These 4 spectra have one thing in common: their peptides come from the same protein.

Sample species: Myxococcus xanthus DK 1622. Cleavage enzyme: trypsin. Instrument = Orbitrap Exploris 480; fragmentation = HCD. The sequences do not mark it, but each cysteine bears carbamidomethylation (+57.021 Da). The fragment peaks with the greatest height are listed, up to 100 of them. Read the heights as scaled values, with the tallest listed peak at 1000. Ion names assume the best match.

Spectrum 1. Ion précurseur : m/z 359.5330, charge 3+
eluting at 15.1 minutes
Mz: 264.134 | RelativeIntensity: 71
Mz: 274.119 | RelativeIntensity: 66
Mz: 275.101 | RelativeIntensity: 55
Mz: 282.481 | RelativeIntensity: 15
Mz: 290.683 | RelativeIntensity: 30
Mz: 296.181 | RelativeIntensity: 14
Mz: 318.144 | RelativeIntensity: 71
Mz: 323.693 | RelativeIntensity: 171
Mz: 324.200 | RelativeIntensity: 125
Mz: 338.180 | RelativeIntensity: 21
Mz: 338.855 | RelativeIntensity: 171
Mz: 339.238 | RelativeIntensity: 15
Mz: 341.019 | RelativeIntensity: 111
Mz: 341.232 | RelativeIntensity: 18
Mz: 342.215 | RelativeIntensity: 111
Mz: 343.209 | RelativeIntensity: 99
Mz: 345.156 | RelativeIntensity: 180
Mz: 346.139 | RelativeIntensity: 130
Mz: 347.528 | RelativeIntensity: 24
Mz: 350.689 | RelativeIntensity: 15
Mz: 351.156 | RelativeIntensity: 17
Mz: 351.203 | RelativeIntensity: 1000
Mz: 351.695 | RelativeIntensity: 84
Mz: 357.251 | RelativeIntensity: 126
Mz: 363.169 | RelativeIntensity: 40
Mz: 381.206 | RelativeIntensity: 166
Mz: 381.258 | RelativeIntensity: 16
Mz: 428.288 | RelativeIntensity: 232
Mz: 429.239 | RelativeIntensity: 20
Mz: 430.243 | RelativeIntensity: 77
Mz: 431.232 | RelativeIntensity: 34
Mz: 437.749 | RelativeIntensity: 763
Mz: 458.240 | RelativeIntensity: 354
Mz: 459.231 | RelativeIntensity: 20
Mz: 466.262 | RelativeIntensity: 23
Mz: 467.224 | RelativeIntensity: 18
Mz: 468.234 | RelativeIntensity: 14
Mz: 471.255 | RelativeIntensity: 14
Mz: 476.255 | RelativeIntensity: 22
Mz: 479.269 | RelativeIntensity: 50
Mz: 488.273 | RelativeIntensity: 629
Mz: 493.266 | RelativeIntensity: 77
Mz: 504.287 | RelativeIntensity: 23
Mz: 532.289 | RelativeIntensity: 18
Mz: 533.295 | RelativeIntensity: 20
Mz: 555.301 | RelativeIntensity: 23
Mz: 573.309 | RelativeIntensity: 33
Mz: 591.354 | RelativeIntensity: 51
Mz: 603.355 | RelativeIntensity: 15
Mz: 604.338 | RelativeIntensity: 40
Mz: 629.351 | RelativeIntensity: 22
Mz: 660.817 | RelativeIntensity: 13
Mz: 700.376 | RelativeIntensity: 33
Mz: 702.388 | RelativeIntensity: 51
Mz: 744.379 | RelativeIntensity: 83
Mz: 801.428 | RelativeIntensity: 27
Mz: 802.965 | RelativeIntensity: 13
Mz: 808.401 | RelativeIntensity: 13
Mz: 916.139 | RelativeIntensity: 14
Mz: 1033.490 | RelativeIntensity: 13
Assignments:
  437.749 y7(2+)
  488.273 y8(2+)
  323.693 y5(2+)
  381.206 y6(2+)
  343.209 y3
  744.379 y6-17
  479.269 y8-18(2+)
  629.351 y5-17
  429.239 y7-17(2+)
  532.289 LDRF internal
Peptide call: TTLDRFPAR, 99%

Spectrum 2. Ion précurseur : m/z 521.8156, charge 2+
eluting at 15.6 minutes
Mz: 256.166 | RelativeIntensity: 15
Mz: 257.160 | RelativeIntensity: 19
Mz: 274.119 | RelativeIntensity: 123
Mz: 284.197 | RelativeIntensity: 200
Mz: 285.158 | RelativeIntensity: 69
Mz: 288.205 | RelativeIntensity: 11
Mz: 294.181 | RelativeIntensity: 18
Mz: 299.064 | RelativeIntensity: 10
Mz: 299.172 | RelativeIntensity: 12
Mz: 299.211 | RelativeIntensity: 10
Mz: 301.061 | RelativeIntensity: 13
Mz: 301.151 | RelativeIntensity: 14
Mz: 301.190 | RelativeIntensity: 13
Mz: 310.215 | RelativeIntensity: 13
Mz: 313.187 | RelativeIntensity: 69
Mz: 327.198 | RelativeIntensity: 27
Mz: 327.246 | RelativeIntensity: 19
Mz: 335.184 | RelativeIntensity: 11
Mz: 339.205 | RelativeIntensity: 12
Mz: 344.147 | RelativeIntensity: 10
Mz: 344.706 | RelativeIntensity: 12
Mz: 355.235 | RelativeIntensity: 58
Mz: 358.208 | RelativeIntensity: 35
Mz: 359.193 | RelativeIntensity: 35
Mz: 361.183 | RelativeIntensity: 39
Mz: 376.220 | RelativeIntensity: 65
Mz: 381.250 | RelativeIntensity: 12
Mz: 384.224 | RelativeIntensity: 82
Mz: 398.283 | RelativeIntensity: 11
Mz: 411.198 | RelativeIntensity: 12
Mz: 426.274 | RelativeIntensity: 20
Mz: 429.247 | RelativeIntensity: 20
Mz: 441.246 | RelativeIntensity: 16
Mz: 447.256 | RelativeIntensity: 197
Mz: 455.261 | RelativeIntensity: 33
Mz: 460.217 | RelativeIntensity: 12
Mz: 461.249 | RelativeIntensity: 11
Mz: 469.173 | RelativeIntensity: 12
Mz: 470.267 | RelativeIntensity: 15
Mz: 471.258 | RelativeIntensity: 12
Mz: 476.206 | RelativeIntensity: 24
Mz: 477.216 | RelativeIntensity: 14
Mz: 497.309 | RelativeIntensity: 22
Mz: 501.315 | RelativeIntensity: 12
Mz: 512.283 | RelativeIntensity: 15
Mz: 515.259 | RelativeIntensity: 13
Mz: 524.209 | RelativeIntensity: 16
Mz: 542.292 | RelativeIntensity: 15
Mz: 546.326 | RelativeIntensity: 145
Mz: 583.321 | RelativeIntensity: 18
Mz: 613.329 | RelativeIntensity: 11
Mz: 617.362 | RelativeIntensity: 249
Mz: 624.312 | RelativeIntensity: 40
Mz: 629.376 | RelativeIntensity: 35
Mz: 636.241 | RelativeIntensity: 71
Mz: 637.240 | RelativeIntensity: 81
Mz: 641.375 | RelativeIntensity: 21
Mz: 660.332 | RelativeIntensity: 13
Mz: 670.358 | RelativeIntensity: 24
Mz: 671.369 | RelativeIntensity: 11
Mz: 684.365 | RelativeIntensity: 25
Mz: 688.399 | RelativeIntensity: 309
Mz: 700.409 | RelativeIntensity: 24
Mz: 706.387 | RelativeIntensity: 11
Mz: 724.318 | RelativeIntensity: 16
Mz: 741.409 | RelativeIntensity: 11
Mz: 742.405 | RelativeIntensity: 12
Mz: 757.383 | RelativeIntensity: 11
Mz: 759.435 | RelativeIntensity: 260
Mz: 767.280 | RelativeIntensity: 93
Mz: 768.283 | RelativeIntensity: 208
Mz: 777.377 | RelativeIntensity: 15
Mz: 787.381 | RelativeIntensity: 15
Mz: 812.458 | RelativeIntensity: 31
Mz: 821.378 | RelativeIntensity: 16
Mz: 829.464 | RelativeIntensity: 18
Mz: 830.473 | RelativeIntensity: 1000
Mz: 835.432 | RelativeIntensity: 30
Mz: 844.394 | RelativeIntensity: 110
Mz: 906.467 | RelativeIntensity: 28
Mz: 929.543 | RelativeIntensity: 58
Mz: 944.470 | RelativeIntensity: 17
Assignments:
  830.473 y9
  688.399 y7
  759.435 y8
  617.362 y6
  284.197 b3
  447.256 y4
  546.326 y5
  285.158 AAAA internal
  313.187 VAAA internal
  376.220 y3
  355.235 b4
  929.543 y10
  358.208 y3-18
  359.193 y3-17
  812.458 y9-18
  497.309 b6
  426.274 b5
  429.247 y4-18
  301.151 AQT internal
  742.405 y8-17
  299.172 VAQ internal
  344.706 y7(2+)
  671.369 y7-17
Peptide call: LVAAAAVAQTK, 99%

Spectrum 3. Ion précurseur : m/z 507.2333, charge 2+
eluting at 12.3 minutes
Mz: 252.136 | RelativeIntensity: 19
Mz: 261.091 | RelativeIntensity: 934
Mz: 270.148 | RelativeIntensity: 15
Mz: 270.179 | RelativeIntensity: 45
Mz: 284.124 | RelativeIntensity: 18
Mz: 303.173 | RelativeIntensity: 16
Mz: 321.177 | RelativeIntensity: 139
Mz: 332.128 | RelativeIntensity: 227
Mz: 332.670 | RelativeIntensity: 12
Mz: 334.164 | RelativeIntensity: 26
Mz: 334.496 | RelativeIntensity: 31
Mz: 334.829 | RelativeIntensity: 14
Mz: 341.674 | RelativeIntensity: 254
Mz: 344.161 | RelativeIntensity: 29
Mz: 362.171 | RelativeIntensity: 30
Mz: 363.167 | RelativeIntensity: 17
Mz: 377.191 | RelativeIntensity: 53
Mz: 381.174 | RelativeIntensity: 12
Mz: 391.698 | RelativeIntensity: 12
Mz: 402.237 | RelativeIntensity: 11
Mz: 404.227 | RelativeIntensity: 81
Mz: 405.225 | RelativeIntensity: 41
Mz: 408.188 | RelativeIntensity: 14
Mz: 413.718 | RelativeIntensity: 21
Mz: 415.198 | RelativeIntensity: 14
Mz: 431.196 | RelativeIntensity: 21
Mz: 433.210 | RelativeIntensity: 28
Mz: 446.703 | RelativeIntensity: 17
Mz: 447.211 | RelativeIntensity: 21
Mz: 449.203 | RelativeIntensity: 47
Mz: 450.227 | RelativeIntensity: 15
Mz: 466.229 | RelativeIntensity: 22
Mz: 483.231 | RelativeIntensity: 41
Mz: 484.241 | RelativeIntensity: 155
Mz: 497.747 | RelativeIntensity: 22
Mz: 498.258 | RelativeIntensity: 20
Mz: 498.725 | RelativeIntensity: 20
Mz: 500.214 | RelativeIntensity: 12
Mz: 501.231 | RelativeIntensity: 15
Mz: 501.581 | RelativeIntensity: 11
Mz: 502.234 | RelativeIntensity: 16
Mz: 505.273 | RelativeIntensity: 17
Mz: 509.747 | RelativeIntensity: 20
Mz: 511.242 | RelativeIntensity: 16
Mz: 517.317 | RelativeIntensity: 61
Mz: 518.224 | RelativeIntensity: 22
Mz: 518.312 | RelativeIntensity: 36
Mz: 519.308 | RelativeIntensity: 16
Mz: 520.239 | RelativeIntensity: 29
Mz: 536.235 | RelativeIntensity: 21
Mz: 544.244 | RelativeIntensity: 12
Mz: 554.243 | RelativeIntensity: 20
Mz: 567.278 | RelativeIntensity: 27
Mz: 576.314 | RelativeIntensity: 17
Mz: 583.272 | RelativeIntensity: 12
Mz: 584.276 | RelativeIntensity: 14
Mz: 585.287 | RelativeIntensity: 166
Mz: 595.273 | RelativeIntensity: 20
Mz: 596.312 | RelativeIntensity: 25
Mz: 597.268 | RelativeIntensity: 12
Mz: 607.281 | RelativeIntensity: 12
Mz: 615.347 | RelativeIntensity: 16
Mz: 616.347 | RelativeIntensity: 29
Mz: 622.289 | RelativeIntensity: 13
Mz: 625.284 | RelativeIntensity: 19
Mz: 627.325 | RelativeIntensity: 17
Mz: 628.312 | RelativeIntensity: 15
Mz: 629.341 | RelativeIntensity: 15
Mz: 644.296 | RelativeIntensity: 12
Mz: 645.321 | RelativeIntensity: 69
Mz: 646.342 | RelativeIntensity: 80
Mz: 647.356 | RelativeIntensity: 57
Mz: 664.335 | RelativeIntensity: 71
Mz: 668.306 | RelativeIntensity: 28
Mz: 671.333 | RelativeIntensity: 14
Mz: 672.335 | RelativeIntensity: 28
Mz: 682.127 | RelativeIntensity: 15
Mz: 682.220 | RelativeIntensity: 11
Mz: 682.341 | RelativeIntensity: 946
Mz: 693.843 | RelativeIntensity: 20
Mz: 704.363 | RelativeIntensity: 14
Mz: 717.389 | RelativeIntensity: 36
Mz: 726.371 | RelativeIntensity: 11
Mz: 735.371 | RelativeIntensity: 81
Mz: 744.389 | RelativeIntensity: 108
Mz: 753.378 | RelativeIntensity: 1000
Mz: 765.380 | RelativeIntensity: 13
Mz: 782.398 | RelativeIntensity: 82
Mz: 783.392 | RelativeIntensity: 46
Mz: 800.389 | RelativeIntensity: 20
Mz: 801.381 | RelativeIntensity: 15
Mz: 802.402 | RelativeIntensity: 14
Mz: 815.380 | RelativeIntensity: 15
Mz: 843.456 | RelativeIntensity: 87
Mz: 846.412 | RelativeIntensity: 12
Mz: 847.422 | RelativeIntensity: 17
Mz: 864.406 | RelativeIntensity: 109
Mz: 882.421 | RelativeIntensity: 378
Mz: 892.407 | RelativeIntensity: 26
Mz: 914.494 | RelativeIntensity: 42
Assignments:
  753.378 y7
  682.341 y6
  261.091 b2
  882.421 y8
  341.674 y6(2+)
  332.128 b3
  585.287 y5
  484.241 y4
  321.177 y3
  864.406 y8-18
  735.371 y7-18
  664.335 y6-18
  377.191 y7(2+)
  449.203 PTYS internal
  362.171 PTY internal
  344.161 PTY-18 internal
  433.210 APTY internal
  567.278 y5-18
  466.229 y4-18
  536.235 PTYSS internal
  498.725 precursor-17(2+)
  332.670 y6-18(2+)
Peptide call: MEAPTYSSK, 99%

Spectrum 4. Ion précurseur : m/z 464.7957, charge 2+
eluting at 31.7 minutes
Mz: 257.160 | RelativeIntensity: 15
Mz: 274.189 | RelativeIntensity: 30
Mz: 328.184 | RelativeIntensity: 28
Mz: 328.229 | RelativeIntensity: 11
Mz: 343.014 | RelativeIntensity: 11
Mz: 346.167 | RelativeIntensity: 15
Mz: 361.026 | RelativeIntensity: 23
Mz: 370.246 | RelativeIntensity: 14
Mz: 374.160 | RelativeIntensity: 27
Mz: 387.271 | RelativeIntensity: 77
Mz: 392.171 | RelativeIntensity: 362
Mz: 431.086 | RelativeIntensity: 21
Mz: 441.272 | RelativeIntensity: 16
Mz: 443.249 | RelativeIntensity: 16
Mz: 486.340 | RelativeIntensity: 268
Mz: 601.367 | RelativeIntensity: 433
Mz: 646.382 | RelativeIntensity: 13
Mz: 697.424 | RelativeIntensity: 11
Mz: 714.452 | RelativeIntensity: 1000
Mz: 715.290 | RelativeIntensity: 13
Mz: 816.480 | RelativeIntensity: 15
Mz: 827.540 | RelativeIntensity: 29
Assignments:
  714.452 y6
  601.367 y5
  486.340 y4
  387.271 y3
  274.189 y2
  827.540 y7
  441.272 LLDV internal
  443.249 b4
  257.160 y2-17
  370.246 y3-17
  328.229 b3
  697.424 y6-17
Peptide call: TLLDVLVR, 99%

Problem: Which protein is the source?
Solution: Cell division protein PomZ (pomZ, Q1DEM0).

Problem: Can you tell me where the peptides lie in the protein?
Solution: MEAPTYSSK (1-9), TTLDRFPAR (41-49), TLLDVLVR (109-116), LVAAAAVAQTK (303-313).

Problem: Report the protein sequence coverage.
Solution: The coverage comes to 37 of 319 residues, or 12%.